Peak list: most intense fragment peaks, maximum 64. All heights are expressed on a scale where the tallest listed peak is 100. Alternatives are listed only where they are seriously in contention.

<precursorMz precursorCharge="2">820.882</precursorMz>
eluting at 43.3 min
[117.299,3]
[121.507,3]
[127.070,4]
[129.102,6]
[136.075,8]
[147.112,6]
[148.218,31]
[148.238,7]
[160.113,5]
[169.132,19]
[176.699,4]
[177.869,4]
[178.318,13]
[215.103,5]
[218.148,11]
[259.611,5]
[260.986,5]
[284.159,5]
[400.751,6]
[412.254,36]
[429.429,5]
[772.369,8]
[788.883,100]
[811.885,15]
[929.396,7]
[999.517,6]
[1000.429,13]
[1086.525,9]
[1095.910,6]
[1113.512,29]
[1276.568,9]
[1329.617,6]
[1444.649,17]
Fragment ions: y1+ 147.112 | y2+ 218.148 | b8+ 929.396 | b9+ 1000.429 | b10+ 1113.512 | b11+ 1276.568 | y1-H2O+ 129.102 | precursor-CH4SO++ 788.883 | precursor-H2O++ 811.885 | imm Y 136.075
Call: (ac)-SAEQDRAEAIYM(ox)AK (confidence 90%)
Modified residues: acetylation on the N-terminus and oxidation on M12
Cleavages seen: 6 of 13
Order not shown by the fragments: S1-E8

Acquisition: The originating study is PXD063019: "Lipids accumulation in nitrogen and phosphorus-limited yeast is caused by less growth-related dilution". The study's record names Yarrowia lipolytica and Rhodotorula toruloides. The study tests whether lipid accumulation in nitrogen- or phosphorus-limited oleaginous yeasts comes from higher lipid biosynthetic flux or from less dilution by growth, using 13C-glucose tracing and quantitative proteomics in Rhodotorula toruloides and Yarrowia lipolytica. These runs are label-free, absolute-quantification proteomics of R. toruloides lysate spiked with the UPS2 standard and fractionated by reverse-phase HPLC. The sample: strain: IFO0880; material: cells; method: label-free data-dependent acquisition, Orbitrap Fusion Lumos. Digestion: trypsin. Fragmentation technique: HCD.